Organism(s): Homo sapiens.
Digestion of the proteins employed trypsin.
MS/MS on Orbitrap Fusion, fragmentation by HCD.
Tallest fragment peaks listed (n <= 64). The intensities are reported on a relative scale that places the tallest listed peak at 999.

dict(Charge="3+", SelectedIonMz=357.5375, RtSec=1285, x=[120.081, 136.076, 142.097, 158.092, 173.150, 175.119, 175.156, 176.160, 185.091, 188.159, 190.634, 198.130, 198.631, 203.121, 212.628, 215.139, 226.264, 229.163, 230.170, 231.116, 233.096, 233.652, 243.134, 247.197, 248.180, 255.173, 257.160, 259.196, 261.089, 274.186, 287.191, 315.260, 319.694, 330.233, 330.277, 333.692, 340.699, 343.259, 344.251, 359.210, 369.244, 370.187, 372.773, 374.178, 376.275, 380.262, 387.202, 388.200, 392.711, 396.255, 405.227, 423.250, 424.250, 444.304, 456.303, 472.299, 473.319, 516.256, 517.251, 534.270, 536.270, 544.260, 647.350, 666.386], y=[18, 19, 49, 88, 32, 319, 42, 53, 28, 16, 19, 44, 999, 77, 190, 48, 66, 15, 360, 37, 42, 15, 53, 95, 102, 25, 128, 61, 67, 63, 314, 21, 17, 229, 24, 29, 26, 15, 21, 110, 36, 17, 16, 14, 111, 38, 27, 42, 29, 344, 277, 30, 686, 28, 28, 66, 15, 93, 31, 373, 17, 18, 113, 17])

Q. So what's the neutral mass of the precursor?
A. The calculation (m/z − 1.00728) × 3 returns 1069.591 Da.

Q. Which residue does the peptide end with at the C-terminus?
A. Arginine [R].

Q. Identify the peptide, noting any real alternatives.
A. (tmt)-GHLEMVR - 0.99

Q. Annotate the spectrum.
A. b(2)+ 424.250; y(4)+ 534.270; whole tag 230.170; a(2)+ 396.255; y(1)+ 175.119; b(1)+ 287.191; y(3)+ 405.227; b(2)++ 212.628; y(2)-NH3+ 257.160; y(5)+ 647.350; y(4)-H2O+ 516.256; y(1)-NH3+ 158.092; internal MV-CO 203.121; internal EM 261.089; y(2)+ 274.186; a(1)+ 259.196; internal LE 243.134; internal LE-CO 215.139; internal EM-CO 233.096; y(3)-NH3+ 388.200; internal MV 231.116; y(6)++ 392.711; b(4)++ 333.692

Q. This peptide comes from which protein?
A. Ankyrin repeat domain-containing protein 17 (ANKRD17, O75179), residues 412 to 418.